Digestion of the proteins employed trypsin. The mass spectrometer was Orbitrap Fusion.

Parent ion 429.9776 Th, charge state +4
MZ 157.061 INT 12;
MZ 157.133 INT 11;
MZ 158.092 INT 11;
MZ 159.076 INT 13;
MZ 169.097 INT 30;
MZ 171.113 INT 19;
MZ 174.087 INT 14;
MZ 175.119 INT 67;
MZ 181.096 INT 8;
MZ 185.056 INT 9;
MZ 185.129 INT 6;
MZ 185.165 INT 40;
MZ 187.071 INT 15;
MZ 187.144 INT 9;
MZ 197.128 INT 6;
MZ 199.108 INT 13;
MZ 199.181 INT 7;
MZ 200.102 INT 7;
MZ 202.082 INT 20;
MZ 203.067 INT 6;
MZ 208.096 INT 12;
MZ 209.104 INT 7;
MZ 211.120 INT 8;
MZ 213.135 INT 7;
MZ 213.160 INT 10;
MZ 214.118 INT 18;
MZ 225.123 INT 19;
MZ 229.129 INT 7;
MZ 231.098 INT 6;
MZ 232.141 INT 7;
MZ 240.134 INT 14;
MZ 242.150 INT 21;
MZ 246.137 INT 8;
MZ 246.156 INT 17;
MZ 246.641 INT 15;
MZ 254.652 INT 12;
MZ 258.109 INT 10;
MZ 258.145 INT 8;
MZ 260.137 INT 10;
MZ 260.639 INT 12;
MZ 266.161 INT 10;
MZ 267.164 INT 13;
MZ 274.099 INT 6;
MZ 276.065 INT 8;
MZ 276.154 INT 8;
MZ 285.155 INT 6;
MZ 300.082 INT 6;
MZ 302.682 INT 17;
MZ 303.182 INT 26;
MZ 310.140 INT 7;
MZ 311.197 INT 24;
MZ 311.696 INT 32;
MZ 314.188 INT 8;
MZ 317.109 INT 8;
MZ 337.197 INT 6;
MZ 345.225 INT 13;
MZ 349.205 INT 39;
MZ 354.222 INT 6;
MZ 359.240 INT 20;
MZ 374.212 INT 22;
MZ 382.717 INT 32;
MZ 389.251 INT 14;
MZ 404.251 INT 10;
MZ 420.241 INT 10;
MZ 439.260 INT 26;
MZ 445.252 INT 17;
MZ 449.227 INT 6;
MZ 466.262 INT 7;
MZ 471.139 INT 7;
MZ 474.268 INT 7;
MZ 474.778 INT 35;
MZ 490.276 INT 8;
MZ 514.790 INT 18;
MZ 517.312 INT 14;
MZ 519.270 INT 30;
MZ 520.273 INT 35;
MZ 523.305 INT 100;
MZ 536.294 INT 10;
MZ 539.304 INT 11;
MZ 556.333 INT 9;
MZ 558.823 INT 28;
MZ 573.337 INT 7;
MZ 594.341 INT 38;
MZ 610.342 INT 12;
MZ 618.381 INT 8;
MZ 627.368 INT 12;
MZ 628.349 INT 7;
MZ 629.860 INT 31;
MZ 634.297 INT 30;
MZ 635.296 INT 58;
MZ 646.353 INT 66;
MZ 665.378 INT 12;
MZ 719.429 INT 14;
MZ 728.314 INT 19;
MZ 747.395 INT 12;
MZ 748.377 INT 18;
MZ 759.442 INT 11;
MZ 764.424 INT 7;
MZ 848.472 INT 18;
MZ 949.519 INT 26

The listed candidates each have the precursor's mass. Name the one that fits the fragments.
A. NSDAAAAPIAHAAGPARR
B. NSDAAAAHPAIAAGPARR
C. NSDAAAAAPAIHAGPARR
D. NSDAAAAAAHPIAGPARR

Option C, NSDAAAAAPAIHAGPARR. Matched b and y ions: 11 for A, 11 for B, 17 for C and 13 for D.

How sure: very strong
Interpreted peaks:
  175.119 y1
  556.333 y5
  627.368 y6
  314.188 y6++
  764.424 y7
  382.717 y7++
  439.260 y8++
  474.778 y9++
  523.305 y10++
  349.205 y10+++
  558.823 y11++
  594.341 y12++
  629.860 y13++
  420.241 y13+++
  665.378 y14++
  202.082 b2
  317.109 b3
  158.092 y1-NH3
  539.304 y5-NH3
  610.342 y6-NH3
  747.395 y7-NH3
  466.262 y9-NH3++
  514.790 y10-NH3++
  185.056 b2-NH3
  300.082 b3-NH3
  174.087 a2
  214.118 internal AAA
  240.134 internal AAP
  258.109 internal DAA
  285.155 internal AAAA
  490.276 internal PAIHA